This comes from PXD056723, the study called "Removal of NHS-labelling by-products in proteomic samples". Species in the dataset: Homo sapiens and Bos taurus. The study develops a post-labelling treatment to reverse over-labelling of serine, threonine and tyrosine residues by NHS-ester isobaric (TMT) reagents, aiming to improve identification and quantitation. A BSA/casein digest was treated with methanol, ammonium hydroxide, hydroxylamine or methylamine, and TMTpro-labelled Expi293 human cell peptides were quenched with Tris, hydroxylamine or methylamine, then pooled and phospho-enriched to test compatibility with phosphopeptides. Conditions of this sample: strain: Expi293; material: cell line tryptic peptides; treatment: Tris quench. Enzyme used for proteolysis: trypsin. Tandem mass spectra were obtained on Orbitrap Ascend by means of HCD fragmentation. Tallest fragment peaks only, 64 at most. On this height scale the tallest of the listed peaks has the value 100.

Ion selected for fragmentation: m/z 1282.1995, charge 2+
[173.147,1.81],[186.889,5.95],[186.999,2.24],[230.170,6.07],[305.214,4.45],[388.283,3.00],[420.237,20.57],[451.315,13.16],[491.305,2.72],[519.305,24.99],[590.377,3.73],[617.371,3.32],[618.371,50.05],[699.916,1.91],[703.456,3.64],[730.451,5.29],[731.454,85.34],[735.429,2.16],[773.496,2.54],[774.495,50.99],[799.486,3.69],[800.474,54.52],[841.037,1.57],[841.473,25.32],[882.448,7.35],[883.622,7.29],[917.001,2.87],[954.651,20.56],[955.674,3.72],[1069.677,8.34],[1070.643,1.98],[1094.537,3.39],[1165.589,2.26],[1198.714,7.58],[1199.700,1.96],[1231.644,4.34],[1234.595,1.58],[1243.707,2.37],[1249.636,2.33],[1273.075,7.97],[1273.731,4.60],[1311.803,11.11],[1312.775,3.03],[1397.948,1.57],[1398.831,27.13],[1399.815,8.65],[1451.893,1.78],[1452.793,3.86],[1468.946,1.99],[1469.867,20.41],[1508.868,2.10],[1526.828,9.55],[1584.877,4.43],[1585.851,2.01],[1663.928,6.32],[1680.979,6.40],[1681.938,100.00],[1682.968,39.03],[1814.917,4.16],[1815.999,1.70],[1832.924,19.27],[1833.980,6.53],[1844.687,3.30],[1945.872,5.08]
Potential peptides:
#1 [TMTpro]-DVVIC[Trioxidation]PDASLEDAK[TMTpro]K[TMTpro] (prob. 0.90)
Formula: C92[13C]21H190N20[15N]6O37S | Monoisotopic mass: 2562.4033 Da | Error: -7.3 ppm | Share of listed intensity explained: 64%
Interpreted peaks:
305.21,whole tag
420.24,b1
451.32,y1
491.31,a2
519.31,b2
590.38,a3
618.37,b3
699.92,y7^2
703.46,a4
731.45,b4
735.43,y8^2
841.47,y10^2
882.45,b5
883.62,y2
954.65,y3
1069.68,y4
1094.54,b7
1198.71,y5
1234.60,b9-H2O
1311.80,y6
1398.83,y7
1469.87,y8
1584.88,y9
1663.93,y10-H2O
1681.94,y10
1814.92,y11-H2O
1832.92,y11